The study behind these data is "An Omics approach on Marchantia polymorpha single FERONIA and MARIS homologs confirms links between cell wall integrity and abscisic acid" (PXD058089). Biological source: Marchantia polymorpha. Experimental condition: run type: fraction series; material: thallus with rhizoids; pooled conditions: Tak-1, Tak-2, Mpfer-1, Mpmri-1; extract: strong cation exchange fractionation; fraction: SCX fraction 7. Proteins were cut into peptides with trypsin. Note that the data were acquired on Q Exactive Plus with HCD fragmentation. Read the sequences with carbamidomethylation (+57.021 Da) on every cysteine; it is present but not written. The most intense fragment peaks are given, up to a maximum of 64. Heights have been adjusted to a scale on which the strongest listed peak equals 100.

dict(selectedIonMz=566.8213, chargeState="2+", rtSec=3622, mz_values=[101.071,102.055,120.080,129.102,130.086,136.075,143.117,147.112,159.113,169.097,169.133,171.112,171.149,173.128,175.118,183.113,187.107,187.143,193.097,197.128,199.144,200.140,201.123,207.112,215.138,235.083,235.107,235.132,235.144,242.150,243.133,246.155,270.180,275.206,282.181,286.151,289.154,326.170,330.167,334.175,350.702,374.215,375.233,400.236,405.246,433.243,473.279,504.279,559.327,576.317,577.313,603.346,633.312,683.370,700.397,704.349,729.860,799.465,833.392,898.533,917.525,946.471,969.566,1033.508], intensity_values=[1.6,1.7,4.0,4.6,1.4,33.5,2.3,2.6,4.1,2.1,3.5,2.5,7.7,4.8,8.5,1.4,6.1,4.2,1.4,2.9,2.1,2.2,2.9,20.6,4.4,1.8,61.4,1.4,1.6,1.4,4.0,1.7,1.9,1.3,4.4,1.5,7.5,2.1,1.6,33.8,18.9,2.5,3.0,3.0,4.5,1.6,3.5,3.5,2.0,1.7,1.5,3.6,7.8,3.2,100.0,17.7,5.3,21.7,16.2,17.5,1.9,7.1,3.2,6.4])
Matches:
1) YAVVPVETVR, firm, 99%
Mods: none | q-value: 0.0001 | Residues the ladder does not order: T8-V9
Peak assignments: imm(E) (102.055), imm(Y) (136.075), int AV-CO (143.117), int VP-CO (169.133), int AV (171.112), int VV-CO (171.149), int TV-CO (173.128), y1 (175.118), int TV-H2O (183.113), int VP (197.128), int VV (199.144), int TV (201.123), a2 (207.112), b2 (235.107), int AVV (270.180), int PVE (326.170), int VET (330.167), b3 (334.175), y6²⁺ (350.702), y3 (375.233), y7²⁺ (400.236), a4 (405.246), b4 (433.243), y4 (504.279), y5 (603.346), y6-NH3 (683.370), y6 (700.397), y7 (799.465), y8 (898.533), y9 (969.566)
Probable co-eluting peptide: VSLEACVQAR (2+, m/z 566.79): b2 (187.107), y2 (246.155), y3 (374.215), y4 (473.279), y5 (633.312), y6 (704.349), y7 (833.392), y8 (946.471), y9 (1033.508)